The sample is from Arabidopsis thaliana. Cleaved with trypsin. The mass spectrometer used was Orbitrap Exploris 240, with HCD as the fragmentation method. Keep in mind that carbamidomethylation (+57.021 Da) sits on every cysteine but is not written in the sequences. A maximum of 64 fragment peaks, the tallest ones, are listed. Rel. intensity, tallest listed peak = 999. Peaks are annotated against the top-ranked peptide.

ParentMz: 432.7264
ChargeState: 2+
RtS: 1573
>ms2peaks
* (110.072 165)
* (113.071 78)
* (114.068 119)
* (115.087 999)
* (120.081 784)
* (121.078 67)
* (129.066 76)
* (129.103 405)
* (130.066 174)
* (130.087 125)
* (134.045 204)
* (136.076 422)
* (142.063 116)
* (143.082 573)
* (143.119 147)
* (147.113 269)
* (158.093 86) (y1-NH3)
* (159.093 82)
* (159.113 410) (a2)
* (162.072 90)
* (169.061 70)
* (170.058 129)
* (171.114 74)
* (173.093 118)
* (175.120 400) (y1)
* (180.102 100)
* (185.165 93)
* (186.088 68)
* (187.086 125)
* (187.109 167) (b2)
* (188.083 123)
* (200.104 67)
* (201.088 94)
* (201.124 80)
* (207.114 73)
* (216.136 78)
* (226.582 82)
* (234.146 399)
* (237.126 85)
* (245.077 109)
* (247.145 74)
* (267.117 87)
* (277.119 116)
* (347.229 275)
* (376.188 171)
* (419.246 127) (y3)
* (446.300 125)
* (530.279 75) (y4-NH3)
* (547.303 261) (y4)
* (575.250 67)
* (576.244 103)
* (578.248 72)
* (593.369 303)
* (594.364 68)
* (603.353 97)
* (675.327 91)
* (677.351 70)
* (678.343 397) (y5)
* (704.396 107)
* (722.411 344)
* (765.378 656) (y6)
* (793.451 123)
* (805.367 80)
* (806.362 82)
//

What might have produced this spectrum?
VSMQMIR
Probability: 0.99
Looks chimeric with: AAEFVISK, charge 2, m/z 432.75; its peaks: b2 143.082, y1 147.113, y2 234.146, y3 347.229, y4 446.300, y5 593.369, y6 722.411, y7 793.451